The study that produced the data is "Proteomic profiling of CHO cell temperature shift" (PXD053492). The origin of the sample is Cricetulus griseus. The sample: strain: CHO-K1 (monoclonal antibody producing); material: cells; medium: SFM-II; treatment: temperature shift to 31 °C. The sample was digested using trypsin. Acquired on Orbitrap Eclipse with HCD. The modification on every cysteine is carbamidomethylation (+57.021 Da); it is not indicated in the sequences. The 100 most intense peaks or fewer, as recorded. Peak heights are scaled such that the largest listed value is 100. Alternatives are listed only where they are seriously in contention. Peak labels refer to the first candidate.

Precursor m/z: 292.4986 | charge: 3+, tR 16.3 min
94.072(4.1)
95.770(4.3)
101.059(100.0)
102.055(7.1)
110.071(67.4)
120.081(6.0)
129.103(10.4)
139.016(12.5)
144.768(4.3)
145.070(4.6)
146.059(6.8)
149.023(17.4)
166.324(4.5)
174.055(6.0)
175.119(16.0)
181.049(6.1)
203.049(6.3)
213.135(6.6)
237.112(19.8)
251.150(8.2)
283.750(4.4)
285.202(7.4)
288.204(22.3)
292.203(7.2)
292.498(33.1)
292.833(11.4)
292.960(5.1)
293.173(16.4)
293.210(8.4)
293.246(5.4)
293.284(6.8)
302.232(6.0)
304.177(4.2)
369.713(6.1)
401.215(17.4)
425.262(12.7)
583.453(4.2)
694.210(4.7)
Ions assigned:
y1	175.119
y2	288.204
y3	425.262
y3^2+	213.135
y6^2+	369.713
b2	251.150
b3-18	304.177
parent^3+	292.498
imm(E)	102.055
imm(H)	110.071
parent^3+ iso1	292.833
Best match: HLAEHLR [almost certain, 98%]
Mods: none; Molecular formula: C38H62N14O10; Monoisotopic mass: 874.4773 Da; Bonds covered: 5 of 6; Residues whose order the peaks leave open: A3-E4